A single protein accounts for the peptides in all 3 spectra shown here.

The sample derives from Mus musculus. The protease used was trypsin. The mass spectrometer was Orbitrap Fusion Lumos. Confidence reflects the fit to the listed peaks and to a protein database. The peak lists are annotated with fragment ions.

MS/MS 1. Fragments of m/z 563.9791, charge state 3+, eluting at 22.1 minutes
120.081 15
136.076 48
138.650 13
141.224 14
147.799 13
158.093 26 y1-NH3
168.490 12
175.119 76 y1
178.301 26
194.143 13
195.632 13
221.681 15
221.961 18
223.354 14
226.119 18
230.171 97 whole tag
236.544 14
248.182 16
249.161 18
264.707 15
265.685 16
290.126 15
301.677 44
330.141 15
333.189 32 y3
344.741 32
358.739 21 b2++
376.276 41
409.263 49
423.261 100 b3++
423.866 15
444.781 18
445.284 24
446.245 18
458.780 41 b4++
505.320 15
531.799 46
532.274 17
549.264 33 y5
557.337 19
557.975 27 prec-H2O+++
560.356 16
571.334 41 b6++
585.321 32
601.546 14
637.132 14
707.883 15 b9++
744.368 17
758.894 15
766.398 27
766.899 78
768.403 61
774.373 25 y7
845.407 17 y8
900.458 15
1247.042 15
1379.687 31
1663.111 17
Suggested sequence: [+229.1629]-K[+229.1629]EEAPQSEGTR
Match probability: 99%
Also possible: none in contention

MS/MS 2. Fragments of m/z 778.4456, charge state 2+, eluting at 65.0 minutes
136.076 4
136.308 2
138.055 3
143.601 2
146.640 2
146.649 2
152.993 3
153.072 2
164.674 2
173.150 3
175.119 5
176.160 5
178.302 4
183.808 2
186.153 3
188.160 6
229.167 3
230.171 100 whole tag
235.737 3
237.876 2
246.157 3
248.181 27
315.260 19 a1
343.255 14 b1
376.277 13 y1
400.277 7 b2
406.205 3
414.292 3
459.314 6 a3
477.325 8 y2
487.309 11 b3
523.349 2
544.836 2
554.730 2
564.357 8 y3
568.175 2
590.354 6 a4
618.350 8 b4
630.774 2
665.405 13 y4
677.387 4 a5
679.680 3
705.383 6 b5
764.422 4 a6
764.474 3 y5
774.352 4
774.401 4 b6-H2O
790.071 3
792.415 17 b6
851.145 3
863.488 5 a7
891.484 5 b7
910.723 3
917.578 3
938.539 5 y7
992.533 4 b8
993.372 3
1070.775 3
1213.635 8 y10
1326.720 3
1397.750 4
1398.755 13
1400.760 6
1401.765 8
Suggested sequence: [+229.1629]-IGSMSSVTSTK[+229.1629]
Match probability: 99%
Also possible: none in contention

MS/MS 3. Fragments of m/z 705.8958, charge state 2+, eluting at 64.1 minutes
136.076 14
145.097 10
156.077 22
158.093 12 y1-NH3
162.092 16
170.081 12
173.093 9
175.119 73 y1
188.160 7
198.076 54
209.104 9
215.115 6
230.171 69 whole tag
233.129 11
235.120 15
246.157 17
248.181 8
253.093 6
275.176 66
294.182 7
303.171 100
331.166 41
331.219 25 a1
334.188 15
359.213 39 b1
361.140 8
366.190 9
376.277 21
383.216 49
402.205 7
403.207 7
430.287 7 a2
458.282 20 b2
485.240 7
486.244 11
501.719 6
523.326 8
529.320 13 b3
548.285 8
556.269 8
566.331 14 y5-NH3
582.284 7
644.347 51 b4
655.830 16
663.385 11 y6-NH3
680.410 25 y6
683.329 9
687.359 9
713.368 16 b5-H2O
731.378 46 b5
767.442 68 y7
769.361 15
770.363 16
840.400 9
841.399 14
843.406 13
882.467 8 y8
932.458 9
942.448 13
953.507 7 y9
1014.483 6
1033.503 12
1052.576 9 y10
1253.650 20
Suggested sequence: [+229.1629]-EVADSPPPLTR
Match probability: 99%
Also possible: none in contention

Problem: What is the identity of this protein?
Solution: Protein ITPRID2 (Itprid2, Q922B9).

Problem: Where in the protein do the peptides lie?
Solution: IGSMSSVTSTK (266-276), EVADSPPPLTR (277-287), KEEAPQSEGTR (808-818).

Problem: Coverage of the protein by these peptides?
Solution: Residues covered: 33; residues in the protein: 1252; coverage: 3%.